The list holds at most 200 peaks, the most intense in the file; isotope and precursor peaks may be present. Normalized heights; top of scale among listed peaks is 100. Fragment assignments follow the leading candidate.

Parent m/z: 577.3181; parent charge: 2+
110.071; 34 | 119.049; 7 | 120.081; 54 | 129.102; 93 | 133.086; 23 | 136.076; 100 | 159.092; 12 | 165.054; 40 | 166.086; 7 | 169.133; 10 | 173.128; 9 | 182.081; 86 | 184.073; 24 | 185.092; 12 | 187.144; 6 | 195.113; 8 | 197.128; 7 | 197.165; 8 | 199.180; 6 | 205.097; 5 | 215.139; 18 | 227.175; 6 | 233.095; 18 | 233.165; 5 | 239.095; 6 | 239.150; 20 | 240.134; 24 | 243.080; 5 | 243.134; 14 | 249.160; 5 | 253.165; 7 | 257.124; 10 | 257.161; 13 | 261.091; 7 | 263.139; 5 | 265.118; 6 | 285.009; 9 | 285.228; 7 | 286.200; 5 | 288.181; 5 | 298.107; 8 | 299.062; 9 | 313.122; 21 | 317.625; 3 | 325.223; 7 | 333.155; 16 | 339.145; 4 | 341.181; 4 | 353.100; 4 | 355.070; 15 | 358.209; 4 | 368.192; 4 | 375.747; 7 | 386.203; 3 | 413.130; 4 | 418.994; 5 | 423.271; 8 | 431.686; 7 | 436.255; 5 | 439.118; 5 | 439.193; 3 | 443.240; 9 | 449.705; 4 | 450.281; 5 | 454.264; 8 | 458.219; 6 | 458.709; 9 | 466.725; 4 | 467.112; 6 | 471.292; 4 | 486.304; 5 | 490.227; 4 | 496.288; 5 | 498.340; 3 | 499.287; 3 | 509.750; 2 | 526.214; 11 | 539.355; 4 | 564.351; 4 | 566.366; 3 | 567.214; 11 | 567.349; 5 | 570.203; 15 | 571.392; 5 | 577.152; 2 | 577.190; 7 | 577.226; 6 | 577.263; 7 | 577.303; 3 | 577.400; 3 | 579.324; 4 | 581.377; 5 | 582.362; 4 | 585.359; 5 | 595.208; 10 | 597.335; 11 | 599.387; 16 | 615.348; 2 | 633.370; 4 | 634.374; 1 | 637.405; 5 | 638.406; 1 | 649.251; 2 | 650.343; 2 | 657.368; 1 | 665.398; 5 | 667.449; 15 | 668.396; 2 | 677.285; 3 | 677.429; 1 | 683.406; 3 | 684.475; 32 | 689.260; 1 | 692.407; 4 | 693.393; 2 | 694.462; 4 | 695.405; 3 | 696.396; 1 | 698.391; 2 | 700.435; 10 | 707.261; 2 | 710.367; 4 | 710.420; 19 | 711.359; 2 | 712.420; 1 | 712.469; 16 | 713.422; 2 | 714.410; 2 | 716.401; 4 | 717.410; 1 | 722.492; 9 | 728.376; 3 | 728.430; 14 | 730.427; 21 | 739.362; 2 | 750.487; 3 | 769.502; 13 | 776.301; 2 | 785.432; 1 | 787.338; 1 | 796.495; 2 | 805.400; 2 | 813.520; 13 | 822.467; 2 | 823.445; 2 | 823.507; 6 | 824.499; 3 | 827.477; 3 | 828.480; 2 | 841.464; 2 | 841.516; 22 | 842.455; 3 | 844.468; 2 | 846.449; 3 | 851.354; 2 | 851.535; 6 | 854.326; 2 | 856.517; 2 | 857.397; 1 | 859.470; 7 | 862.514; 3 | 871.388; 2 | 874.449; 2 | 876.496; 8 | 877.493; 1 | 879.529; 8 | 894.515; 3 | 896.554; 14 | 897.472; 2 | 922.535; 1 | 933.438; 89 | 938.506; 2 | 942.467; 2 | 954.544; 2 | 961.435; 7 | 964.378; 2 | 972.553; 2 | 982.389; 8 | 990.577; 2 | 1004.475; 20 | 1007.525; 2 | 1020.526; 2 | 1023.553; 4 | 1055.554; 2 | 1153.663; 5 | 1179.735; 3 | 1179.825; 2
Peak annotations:
ion	m/z
y1	182.081
y2	313.122
y7	897.472
b2	257.161
b4	486.304
b5	599.387
b6	712.469
b7	841.516
b8	972.553
y8-H2O	1007.525
b2-H2O	239.150
b2-NH3	240.134
b5-H2O	581.377
b5-NH3	582.362
b6-H2O	694.462
b7-H2O	823.507
b8-H2O	954.544
a5	571.392
a6	684.475
a7	813.520
internal QKT	358.209
internal QKTL	471.292
immonium Y	136.076
Putative IDs:
* KQKTLIEMY: 99%
Calculated mass: 1152.6213 Da | Matched intensity: 25% | Bonds covered: 6 of 8 | From protein: Protein BCAP (ODF2L, Q9ULJ1) | Organism: Homo sapiens

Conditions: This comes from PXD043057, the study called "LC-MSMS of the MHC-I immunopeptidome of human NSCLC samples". The sample was sourced from Homo sapiens. The sample: material: lung tumor tissue; clinical group: non-small cell lung carcinoma; extract: MHC class I immunoprecipitation (W6/32), eluted peptides. No protease was added before measurement. The instrument used was orbitrap.